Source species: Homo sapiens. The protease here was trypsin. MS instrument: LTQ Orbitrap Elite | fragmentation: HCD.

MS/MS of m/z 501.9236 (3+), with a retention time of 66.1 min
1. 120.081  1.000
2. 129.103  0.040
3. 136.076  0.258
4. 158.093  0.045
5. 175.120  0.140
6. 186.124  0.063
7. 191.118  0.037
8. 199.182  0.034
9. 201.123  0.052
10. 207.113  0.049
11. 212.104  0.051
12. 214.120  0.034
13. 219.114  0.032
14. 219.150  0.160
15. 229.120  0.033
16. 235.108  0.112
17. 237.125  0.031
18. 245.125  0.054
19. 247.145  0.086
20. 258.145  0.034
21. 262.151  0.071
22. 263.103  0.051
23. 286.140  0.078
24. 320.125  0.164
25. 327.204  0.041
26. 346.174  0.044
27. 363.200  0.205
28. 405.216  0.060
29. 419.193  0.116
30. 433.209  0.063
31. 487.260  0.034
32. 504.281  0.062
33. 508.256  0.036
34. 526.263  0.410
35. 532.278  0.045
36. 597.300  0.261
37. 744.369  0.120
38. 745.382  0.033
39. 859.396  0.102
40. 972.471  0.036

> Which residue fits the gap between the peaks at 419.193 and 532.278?
A residue mass of 113.084, that of leucine or isoleucine (L/I), matches the observed gap of 113.085.

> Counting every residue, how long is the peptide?
Number of residues: 13.

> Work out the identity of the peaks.
175.120 y1 +R, 262.151 y2 +S, 363.200 y3 +T, 526.263 y4 +Y, 597.300 y5 +A, 744.369 y6 +F, 859.396 y7 +D, 972.471 y8 +L, 247.145 b2 +VF, 419.193 b4 +GD, 532.278 b5 +I, 158.093 y1-NH3, 245.125 y2-NH3, 346.174 y3-NH3, 508.256 y4-H2O, 219.150 a2, 504.281 a5, 191.118 internal-FA-CO, 201.123 internal-DI-CO, 207.113 internal-AY-CO, 219.114 internal-FA, 229.120 internal-DI, 235.108 internal-AY, 263.103 internal-DF, 286.140 internal-GDI, 320.125 internal-FGD, 433.209 internal-FGDI, 120.081 Imm-F, 136.076 Imm-Y

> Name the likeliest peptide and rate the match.
VFGDILDFAYTSR
Reliability: 0.99

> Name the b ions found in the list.
b2, b4 and b5.